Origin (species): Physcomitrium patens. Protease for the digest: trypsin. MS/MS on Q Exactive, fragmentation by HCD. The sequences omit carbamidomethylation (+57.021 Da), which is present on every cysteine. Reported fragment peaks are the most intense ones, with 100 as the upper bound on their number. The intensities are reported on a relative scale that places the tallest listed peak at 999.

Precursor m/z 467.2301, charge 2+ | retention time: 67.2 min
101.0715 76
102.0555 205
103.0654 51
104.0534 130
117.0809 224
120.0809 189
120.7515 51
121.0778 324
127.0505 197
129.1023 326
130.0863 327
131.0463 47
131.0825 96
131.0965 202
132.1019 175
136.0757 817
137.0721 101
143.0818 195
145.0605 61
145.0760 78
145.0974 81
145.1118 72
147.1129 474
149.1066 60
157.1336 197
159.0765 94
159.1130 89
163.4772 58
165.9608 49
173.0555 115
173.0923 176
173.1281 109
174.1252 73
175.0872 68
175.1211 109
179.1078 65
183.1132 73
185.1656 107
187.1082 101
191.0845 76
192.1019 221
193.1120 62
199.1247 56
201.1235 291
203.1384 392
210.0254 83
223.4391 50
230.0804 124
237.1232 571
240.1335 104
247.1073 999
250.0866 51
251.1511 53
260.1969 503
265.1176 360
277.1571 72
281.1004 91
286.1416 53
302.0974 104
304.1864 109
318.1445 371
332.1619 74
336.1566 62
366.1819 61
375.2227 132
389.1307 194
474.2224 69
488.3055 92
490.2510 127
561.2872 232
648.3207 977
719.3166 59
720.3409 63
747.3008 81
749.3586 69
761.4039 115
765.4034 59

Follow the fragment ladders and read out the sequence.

Since the precursor at m/z 467.2301 has charge 2+, its neutral mass is 932.446 Da.

y series, read from the C-terminus, starting from water plus a proton (19.018):
y1 147.1129: +128.0951 = K
y2 260.1969: +113.0840 = L/I
y3 375.2227: +115.0258 = D
y4 490.2510: +115.0283 = D
y5 561.2872: +71.0362 = A
y6 648.3207: +87.0335 = S
y7 761.4039: +113.0832 = L/I
Step from the final y ion to the whole peptide (MH+): 172.05 = a gap (could be D + G, in either order)

b series, N-terminal end first, starting from the mass of a proton (1.007):
b2 173.0555: +172.0482 = a gap (could be D + G, in either order)
b3 286.1416: +113.0861 = L/I

Together the steps give <172.0482>LSADDLK, with each open stretch written as its mass. L = Leu or Ile.

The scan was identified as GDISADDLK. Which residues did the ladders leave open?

The gap of 172.0482 is GD, calculated 172.048.
The peptide's calculated mass is 932.445 Da.

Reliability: high
Explained peaks: 147.1129 y_1 | 260.1969 y_2 | 375.2227 y_3 | 490.2510 y_4 | 561.2872 y_5 | 648.3207 y_6 | 761.4039 y_7 | 173.0555 b_2 | 286.1416 b_3 | 129.1023 y_1-H2O | 130.0863 y_1-NH3 | 145.0605 a_2 | 302.0974 int(ADD) | 389.1307 int(SADD)